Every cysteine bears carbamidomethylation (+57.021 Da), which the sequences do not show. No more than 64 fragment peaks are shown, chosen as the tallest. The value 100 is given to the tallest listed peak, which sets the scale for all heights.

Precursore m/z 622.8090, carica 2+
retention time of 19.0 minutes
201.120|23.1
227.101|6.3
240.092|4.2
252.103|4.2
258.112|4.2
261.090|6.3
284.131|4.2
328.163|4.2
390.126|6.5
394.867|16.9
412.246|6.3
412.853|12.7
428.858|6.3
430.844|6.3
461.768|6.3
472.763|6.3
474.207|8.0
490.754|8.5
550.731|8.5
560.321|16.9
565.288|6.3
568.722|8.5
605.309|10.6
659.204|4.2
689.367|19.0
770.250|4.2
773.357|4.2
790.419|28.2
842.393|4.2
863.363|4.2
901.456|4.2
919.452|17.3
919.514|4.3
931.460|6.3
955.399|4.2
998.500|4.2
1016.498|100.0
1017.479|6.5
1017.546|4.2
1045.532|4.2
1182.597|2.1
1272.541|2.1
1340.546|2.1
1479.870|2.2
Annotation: y4 = 560.321, y5 = 689.367, y6 = 790.419, y7 = 919.452, y8 = 1016.498, y9++ = 565.288, y7-H2O = 901.456, y8-H2O = 998.500, a2 = 201.120, internal QE = 258.112
Likeliest peptide: DLPETEKQER
ID confidence: 0.99
Alternatives: -
Molecular formula: C51H85N15O21; Bonds covered: 6 of 9; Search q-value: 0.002; Stretches of unproven order: K7-R10

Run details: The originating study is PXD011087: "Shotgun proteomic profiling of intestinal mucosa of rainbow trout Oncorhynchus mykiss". Species: Oncorhynchus mykiss. Digestion: trypsin. The instrument used was TripleTOF 5600.